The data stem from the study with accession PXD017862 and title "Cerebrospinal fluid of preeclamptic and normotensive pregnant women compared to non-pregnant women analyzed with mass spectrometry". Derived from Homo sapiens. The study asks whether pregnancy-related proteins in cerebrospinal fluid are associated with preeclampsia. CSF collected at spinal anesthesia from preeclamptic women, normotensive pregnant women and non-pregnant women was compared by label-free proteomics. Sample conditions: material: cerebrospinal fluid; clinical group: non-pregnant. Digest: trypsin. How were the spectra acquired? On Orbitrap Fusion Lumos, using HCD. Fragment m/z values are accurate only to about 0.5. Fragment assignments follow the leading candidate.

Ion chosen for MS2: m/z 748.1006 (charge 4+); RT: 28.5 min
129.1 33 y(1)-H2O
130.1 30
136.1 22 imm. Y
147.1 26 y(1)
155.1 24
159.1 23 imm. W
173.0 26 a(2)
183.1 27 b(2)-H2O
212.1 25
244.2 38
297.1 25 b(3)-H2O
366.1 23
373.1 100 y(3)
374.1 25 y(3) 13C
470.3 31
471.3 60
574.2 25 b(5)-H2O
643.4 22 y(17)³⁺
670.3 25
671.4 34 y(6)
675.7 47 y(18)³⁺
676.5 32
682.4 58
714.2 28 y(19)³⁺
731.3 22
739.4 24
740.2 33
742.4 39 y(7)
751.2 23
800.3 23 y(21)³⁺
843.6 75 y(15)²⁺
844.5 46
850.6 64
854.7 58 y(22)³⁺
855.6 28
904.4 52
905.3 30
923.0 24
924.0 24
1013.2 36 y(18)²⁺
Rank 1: EANNYEEDPNKPTSWTENQAGKIPEK
Assignment confidence: fairly confident
Molecular formula: C128H193N35O48
Precursor mass error: -0.1 ppm
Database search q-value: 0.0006
Observed mass: 2988.373 Da